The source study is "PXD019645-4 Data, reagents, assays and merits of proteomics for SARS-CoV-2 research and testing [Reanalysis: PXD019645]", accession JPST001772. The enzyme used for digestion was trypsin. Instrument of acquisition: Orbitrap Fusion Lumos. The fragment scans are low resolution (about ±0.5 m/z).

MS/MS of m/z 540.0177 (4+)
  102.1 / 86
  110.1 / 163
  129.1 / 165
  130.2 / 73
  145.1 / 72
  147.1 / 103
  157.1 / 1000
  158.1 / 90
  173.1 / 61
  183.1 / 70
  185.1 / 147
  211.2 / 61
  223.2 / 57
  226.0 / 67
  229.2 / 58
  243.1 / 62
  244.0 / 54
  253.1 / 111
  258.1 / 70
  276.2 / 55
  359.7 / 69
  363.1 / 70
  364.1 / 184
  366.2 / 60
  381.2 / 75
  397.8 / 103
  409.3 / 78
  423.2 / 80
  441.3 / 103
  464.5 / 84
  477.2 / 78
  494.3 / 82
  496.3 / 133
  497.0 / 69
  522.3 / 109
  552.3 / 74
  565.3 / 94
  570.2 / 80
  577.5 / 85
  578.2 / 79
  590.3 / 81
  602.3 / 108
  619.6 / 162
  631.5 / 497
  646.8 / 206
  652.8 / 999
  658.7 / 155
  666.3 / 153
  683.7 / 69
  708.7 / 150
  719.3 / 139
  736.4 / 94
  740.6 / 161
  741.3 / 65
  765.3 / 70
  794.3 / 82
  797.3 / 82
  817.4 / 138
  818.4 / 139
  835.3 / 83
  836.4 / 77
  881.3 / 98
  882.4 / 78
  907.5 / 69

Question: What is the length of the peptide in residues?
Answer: It contains 18 residues.

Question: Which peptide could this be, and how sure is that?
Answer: AIQDHLLEVEQSKDQM[Oxidation]EK
Confidence in the match: firm

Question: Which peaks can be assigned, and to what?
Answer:
147.1	y1
423.2	y3
666.3	y5
794.3	y6
397.8	y6(2+)
881.3	y7
441.3	y7(2+)
570.2	y9(2+)
619.6	y10(2+)
740.6	y12(2+)
797.3	y13(2+)
577.5	y14(3+)
185.1	b2
565.3	b5
129.1	y1-H2O
258.1	y2-H2O
157.1	a2
110.1	imm H

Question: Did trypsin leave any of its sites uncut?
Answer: Number missed: 1, directly after K13.

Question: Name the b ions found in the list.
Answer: b2 and b5.

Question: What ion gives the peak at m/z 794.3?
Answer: Ion y6 is the peak at m/z 794.3: the last 6 residues (KDQMEK), charge 1+.